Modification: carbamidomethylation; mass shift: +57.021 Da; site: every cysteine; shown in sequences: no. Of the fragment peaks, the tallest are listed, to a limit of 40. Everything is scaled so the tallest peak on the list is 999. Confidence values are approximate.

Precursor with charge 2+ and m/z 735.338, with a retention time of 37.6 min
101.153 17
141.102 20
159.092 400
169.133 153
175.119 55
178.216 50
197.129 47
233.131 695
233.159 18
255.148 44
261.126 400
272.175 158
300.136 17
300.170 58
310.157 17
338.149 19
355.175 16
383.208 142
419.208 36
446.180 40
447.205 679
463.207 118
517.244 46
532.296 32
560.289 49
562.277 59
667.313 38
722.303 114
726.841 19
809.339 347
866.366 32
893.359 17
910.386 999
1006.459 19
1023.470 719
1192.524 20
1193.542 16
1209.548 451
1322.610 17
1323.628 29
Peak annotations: 159.092: immonium W, 175.119: y1, 197.129: b2-CH4SO, 233.131: a2, 261.126: b2, 272.175: internal LW-CO, 300.170: internal LW, 383.208: b3-CH4SO, 419.208: a3, 446.180: y3-NH3, 447.205: b3, 463.207: y3, 532.296: a4, 560.289: b4, 562.277: y4, 722.303: y5, 809.339: y6, 893.359: y7-NH3, 910.386: y7, 1023.470: y8, 1192.524: y9-NH3, 1193.542: y9-NH3 13C, 1209.548: y9
Possible peptides:
1) M[+15.9949]LWITSCVCQR	0.99
Mods: oxidation on M1 | Elemental formula: C61H100N18O18S3 | Monoisotopic mass: 1468.6625 Da | Matched intensity: 91% | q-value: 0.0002 | Neutral mass: 1468.661 Da | Residues whose order the peaks leave open: M1-L2, C9-Q10

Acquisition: Conditions of this sample: run type: standard; material: synthetic tryptic peptide pool. How were the spectra acquired? On Orbitrap Fusion ETD, using HCD. Source: synthetic peptides.